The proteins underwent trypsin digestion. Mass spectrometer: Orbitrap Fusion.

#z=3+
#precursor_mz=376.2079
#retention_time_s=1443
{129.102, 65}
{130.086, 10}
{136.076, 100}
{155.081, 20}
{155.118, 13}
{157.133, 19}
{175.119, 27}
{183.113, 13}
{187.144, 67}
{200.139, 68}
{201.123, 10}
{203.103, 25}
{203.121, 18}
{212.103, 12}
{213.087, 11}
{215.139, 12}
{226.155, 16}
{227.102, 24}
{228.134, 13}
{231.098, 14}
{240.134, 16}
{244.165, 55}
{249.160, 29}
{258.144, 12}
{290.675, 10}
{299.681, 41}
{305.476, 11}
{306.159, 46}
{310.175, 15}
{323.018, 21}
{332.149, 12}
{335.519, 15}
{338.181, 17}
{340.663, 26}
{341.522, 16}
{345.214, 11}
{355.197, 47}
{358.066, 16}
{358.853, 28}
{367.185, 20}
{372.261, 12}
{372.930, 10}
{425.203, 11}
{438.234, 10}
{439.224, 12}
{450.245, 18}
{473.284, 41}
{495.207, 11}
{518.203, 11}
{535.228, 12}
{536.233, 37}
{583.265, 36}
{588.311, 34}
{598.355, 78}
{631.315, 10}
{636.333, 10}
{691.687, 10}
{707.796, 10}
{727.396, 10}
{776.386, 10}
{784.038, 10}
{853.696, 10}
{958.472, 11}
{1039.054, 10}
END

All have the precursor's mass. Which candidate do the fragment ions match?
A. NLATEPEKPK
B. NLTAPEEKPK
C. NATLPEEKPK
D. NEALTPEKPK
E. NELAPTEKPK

Option A. b and y ion matches: 7 for A, 5 for B, 3 for C, 4 for D and 2 for E.

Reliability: 99%
Ion assignments: y1-H2O at 129.102 | y1-NH3 at 130.086 | a2 at 200.139 | y2-H2O at 226.155 | b2 at 228.134 | y2 at 244.165 | y5-H2O++ at 290.675 | y5++ at 299.681 | y6-H2O++ at 355.197 | y3 at 372.261 | y8++ at 450.245 | y5 at 598.355 | y6 at 727.396